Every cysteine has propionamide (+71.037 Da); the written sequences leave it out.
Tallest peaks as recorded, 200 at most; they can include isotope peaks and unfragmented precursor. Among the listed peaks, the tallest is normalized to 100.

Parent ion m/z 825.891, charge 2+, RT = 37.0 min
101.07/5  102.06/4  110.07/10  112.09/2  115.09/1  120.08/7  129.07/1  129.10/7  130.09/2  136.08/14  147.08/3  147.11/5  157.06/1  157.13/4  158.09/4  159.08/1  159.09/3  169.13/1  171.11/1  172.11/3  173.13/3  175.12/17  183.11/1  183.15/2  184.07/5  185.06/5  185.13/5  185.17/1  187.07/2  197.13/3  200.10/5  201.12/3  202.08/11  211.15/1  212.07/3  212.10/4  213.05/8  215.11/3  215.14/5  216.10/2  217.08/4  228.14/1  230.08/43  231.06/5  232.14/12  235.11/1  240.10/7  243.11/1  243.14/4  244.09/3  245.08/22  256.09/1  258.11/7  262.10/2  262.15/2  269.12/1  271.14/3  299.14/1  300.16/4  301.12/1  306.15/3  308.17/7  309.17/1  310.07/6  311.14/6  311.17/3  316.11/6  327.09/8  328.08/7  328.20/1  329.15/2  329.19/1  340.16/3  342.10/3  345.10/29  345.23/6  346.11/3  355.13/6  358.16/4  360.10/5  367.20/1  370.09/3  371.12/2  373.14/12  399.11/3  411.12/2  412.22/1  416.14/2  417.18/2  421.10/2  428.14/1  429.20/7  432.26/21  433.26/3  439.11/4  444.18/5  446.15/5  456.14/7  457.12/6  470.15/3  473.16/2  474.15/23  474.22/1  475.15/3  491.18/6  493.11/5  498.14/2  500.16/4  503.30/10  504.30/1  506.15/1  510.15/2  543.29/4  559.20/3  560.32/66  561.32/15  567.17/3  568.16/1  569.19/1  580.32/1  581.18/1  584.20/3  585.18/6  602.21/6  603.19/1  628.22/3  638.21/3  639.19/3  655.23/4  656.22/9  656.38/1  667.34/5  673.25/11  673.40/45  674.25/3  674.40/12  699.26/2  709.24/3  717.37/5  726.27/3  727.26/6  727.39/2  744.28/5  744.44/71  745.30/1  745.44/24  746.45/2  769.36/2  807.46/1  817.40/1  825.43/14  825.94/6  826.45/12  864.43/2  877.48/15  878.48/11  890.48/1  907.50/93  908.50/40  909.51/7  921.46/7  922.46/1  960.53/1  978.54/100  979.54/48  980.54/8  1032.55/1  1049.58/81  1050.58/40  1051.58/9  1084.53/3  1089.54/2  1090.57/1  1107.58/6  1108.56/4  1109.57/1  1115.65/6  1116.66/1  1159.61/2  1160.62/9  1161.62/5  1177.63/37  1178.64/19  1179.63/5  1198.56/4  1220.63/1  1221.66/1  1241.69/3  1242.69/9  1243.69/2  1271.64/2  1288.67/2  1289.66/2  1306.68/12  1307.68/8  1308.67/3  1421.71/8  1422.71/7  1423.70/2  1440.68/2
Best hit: NDDEQAAYALGASLGR
Certainty: 0.99
Modified residues: none; Calculated monoisotopic mass: 1649.7645 Da; Bond coverage: 14 of 15
Labelled peaks:
m/z 978.54: y10+
m/z 907.50: y9+
m/z 1049.58: y11+
m/z 744.44: y8+
m/z 560.32: y6+
m/z 979.54: y10+ M+1
m/z 673.40: y7+
m/z 230.08: b2+
m/z 908.50: y9+ M+1
m/z 1050.58: y11+ M+1
m/z 1177.63: y12+
m/z 345.10: b3+
m/z 745.44: y8+ M+1
m/z 474.15: b4+
m/z 245.08: internal DE
m/z 432.26: y4+
m/z 1178.64: y12+ M+1
m/z 175.12: y1+
m/z 561.32: y6+ M+1
m/z 136.08: immonium Y
m/z 232.14: y2+
m/z 373.14: internal DEQ
m/z 674.40: y7+ M+1
m/z 1306.68: y13+
m/z 673.25: b6+
m/z 202.08: a2+
m/z 503.30: y5+
m/z 1051.58: y11+ M+2
m/z 656.22: b6-NH3+
m/z 1421.71: y14+
m/z 980.54: y10+ M+2
m/z 327.09: b3-H2O+
m/z 1307.68: y13+ M+1
m/z 213.05: b2-NH3+
m/z 909.51: y9+ M+2
m/z 240.10: internal EQ-H2O
m/z 328.08: b3-NH3+
m/z 258.11: internal EQ
m/z 1422.71: y14+ M+1
m/z 456.14: b4-H2O+
m/z 602.21: b5+
m/z 311.14: internal EQA-H2O
m/z 345.23: y3+
m/z 585.18: b5-NH3+
m/z 355.13: internal DEQ-H2O
m/z 727.26: b7-NH3+
m/z 457.12: b4-NH3+
m/z 744.28: b7+
m/z 185.13: internal AL
m/z 360.10: internal DDE
m/z 446.15: a4+
m/z 231.06: internal DD
m/z 101.07: immonium Q
m/z 200.10: internal QA
m/z 444.18: internal DEQA
m/z 217.08: internal DE-CO
m/z 157.13: internal AL-CO
m/z 102.06: immonium E
m/z 543.29: y6-NH3+
m/z 655.23: b6-H2O+
m/z 158.09: y1-NH3+
m/z 433.26: y4+ M+1
m/z 584.20: b5-H2O+
m/z 475.15: b4+ M+1
m/z 346.11: b3+ M+1
m/z 674.25: b6+ M+1
m/z 201.12: internal SL
m/z 215.11: y2-NH3+
m/z 342.10: internal DDE-H2O
m/z 306.15: internal AAY
m/z 271.14: internal QAA
m/z 212.07: b2-H2O+
m/z 726.27: b7-H2O+
m/z 173.13: internal SL-CO
m/z 172.11: internal QA-CO
m/z 329.15: internal EQA
m/z 112.09: immonium R-NH3
m/z 216.10: internal GAS
m/z 1288.67: y13-H2O+
m/z 1289.66: y13-NH3+
m/z 746.45: y8+ M+2
m/z 129.07: internal GA
m/z 580.32: y12-H2O++
m/z 235.11: internal AY
m/z 1032.55: y11-NH3+
m/z 183.11: internal SL-H2O
m/z 504.30: y5+ M+1
m/z 656.38: y7-NH3+
m/z 890.48: y9-NH3+
m/z 171.11: internal LG
m/z 159.08: internal AS
m/z 960.53: y10-H2O+
m/z 328.20: y3-NH3+

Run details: The proteins underwent trypsin digestion. MS instrument: Q Exactive.